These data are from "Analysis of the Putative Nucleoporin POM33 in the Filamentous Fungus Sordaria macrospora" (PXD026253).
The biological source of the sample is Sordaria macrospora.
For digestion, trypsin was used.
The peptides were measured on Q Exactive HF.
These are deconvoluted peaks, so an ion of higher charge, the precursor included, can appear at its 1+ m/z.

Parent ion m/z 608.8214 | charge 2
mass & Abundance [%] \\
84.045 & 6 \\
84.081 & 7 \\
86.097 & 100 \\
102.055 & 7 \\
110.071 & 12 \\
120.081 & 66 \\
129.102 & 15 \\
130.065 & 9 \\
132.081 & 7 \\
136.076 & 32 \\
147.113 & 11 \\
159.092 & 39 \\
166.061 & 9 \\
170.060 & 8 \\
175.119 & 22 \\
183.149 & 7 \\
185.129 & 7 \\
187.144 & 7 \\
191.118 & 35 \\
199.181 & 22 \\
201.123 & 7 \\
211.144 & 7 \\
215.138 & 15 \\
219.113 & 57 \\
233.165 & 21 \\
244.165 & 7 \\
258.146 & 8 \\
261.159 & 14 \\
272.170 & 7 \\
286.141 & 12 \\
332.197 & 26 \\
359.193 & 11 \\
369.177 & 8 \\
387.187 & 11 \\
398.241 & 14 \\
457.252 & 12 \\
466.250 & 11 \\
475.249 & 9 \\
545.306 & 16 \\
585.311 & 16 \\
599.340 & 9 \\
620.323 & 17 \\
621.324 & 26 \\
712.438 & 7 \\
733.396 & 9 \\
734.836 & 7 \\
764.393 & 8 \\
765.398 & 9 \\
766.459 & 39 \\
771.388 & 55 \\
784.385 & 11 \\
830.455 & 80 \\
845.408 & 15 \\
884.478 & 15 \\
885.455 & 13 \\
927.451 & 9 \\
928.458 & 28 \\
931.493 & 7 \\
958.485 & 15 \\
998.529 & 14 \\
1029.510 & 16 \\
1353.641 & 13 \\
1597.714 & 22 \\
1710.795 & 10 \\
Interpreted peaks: 147.113 y1; 621.324 y5; 784.385 y6; 219.113 b2; 332.197 b3; 129.102 y1-H2O; 191.118 a2; 84.045 immonium E-H2O; 84.081 immonium K-NH3; 86.097 immonium L/I; 102.055 immonium E; 120.081 immonium F; 136.076 immonium Y
Top hit: FALTYPEFTK
Confidence: 0.90
Modified residues: none | Calculated monoisotopic mass: 1215.6176 Da | Precursor mass error: +8.8 ppm | Measured neutral mass: 1215.628 Da | Residues the ladder does not order: F1-A2, P6-T9